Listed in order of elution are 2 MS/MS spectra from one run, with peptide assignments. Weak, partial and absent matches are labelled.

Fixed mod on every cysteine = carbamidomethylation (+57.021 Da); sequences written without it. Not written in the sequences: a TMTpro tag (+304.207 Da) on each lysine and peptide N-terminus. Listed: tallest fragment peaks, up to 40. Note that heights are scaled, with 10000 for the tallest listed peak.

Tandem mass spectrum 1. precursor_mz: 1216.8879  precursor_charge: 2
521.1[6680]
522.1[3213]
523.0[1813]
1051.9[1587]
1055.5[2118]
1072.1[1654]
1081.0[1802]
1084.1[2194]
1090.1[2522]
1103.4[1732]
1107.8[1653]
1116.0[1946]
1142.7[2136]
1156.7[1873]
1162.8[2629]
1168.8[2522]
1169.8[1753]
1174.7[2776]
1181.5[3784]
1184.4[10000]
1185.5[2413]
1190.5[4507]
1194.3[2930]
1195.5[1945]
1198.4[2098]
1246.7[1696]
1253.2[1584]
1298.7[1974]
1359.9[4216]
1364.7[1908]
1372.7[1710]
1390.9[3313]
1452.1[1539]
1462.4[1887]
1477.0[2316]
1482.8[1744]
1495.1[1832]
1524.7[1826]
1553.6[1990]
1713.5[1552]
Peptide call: no confident match

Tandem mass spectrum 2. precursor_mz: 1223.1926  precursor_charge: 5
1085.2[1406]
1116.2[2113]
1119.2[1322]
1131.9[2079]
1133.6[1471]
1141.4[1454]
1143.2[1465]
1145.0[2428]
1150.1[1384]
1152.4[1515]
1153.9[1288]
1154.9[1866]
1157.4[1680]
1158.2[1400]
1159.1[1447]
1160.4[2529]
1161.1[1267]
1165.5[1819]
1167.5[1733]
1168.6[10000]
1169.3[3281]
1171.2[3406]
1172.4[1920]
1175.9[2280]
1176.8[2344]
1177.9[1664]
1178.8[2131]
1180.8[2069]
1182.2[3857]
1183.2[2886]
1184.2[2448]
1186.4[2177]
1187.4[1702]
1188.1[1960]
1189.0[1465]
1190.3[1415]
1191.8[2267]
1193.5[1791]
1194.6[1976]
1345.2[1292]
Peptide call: unknown

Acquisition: Sampled organism(s): Homo sapiens. Sample details: material: retina (macular punch inferior to fovea); mixed in multiplex: post-mortem interval 12 h and 18 h, 7 donors; fraction: high pH fraction 17% acetonitrile. The protease used was trypsin. For these measurements the instrument was Orbitrap Eclipse and fragmentation was done by CID. Fragment masses are of low resolution, good to about 0.5 m/z.